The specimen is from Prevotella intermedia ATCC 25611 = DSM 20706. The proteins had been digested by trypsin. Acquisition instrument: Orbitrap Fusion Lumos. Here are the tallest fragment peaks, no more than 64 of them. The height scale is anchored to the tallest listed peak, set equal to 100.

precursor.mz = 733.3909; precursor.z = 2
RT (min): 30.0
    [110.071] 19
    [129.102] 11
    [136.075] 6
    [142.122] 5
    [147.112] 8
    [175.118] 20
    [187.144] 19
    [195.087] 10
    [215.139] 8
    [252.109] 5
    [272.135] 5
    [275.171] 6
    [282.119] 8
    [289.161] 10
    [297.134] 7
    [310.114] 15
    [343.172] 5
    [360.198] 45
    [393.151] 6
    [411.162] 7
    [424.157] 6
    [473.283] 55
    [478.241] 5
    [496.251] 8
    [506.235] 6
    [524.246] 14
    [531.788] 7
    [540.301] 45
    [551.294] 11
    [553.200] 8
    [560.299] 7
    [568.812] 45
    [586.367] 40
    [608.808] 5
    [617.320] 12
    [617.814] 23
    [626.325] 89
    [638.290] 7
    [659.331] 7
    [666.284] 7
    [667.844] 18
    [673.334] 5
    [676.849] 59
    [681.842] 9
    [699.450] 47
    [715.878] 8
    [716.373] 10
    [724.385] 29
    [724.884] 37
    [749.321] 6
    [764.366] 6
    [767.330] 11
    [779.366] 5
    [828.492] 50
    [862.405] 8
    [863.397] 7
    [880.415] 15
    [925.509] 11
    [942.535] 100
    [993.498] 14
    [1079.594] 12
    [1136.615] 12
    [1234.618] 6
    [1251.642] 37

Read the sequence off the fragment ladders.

Taking the precursor at m/z 733.3909 with its charge of 2+, we get a neutral mass of 1464.767 Da.

The y series is read from the C-terminus and starts from water plus a proton (19.018):
y1 175.118: +156.100 = R
y2 289.161: +114.043 = N
y3 360.198: +71.037 = A
y4 473.283: +113.085 = L/I
y5 586.367: +113.084 = L/I
y6 699.450: +113.083 = L/I
y7 828.492: +129.042 = E
y8 942.535: +114.043 = N
y9 1079.594: +137.059 = H
y10 1136.615: +57.021 = G
y11 1251.642: +115.027 = a mass that would fit D
MH+ exceeds the last y ion by 214.13, corresponding to maybe L/I + T; order not shown

Beginning at a proton (1.007), read the b ions from the N-terminus:
b2 215.139: +214.132 = maybe L/I + T; order not shown
b? 524.246: +309.107 = residues not identified by this step
b? 638.290: +114.044 = N
b? 767.330: +129.040 = E
b? 880.415: +113.085 = L/I
b? 993.498: +113.083 = L/I

Together the steps give [214.132][115.027]GHNELLLANR, with each open stretch written as its mass. L is written for L/I.

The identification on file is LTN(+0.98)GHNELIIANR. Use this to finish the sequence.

The gap of 214.132 is LT, calculated 214.132.
The gap of 115.027 is N(+0.98), calculated 115.027.
Calculated mass 1464.768 Da; observed 1464.767 Da.

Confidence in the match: 0.99
Peaks accounted for: y1 (175.12), y2 (289.16), y3 (360.20), y4 (473.28), y5 (586.37), y6 (699.45), y7 (828.49), y8 (942.54), y9 (1079.59), y9(2+) (540.30), y10 (1136.62), y10(2+) (568.81), y11 (1251.64), y11(2+) (626.33), y12(2+) (676.85), b2 (215.14), b5 (524.25), b6 (638.29), b7 (767.33), b8 (880.42), b9 (993.50), y2-NH3 (272.14), y3-NH3 (343.17), y8-NH3 (925.51), y9-NH3(2+) (531.79), y10-NH3(2+) (560.30), y11-NH3 (1234.62), y11-H2O(2+) (617.32), y11-NH3(2+) (617.81), y12-H2O(2+) (667.84), b5-H2O (506.24), b7-H2O (749.32), b8-H2O (862.41), a2 (187.14), a5 (496.25), precursor-H2O(2+) (724.39), precursor-NH3(2+) (724.88), internal GH (195.09), internal HN (252.11), internal N(+0.98)GH (310.11), internal TN(+0.98)GH (411.16), internal N(+0.98)GHN (424.16), imm(H) (110.07)